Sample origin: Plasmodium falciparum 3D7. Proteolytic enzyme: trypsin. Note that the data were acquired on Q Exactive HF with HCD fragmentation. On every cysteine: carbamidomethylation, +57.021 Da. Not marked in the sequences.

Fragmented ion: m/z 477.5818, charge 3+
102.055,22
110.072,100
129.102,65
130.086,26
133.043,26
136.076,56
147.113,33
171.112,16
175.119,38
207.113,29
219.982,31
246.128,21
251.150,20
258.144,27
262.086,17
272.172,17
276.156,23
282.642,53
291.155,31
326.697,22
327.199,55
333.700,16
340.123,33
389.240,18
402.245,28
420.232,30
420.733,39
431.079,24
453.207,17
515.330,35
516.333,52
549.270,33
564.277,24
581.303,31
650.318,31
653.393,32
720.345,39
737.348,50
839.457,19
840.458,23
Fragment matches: 102.055 (E immonium), 110.072 (H immonium), 129.102 (y1-18), 130.086 (y1-17), 133.043 (C(cam) immonium), 147.113 (y1), 258.144 (y2-18), 276.156 (y2), 282.642 (b5-17(2+)), 291.155 (b5(2+)), 340.123 (internal HSD), 389.240 (y3), 453.207 (internal IHSD), 549.270 (y4), 564.277 (b5-17), 581.303 (b5), 650.318 (y5), 737.348 (y6)
Best candidate: KIHSDISTCIEK (high)
Modifications: only the fixed ones
Elemental formula: C60H103N17O21S
Monoisotopic mass: 1429.7235 Da
Bond coverage: 7 of 11
From protein: Sporozoite threonine and asparagine-rich protein (PF3D7_0702300, Q8IC44)
Protein positions: 528-539
Taxon: Plasmodium falciparum
Observed mass: 1429.724 Da